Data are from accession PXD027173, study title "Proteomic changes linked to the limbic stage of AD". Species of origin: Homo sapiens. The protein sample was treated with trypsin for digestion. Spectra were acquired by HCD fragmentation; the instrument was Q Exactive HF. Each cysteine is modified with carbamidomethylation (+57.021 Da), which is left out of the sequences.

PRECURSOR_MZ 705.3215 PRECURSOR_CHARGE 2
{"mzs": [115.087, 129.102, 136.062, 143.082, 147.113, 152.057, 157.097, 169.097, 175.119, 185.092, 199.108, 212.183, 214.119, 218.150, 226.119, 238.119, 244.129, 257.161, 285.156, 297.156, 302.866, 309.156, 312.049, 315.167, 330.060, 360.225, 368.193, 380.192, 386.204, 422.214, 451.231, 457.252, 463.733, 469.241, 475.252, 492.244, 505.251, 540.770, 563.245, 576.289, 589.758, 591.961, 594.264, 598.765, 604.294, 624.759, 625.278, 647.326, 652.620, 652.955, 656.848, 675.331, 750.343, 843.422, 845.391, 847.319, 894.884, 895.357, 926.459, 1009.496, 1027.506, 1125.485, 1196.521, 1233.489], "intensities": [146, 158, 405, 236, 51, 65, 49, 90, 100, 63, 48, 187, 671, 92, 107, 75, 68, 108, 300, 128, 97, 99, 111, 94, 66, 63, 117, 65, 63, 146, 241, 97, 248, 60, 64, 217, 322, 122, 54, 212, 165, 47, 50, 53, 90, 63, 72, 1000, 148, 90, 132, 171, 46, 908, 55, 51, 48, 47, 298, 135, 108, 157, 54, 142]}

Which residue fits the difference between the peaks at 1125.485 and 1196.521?
Difference 71.036, in line with alanine (A) (residue mass 71.037).

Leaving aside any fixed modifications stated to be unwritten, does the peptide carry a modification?
Yes, the following: phosphorylation on T6.

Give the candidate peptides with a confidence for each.
AAAATT[+79.9663]PAAEDAAAK
Estimated confidence: almost certain

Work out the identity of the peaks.
115.087 = a2, 129.102 = y1-H2O, 143.082 = b2, 147.113 = y1, 169.097 = int PA, 214.119 = b3, 218.150 = y2, 226.119 = int AAT-H2O, 244.129 = int AAT, 257.161 = a4, 285.156 = b4, 315.167 = int AAAT, 360.225 = y4, 368.193 = b5-H2O, 386.204 = b5, 422.214 = y9 2+, 463.733 = y10-H3PO4 2+, 469.241 = b6-H3PO4, 475.252 = y5, 563.245 = y11 2+, 589.758 = y12-H2O 2+, 598.765 = y12 2+, 604.294 = y6, 625.278 = y13-H2O 2+, 675.331 = y7, 843.422 = y9, 926.459 = y10-H3PO4, 1027.506 = y11-H3PO4, 1125.485 = y11, 1196.521 = y12

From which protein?
Neuromodulin (GAP43, P17677), residues 176 to 190.

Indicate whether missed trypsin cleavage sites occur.
The peptide contains none.

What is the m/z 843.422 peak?
The peak at m/z 843.422 is the ion y9, which here means the last 9 residues (PAAEDAAAK), charge 1+.

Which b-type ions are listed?
b2, b3, b4 and b5.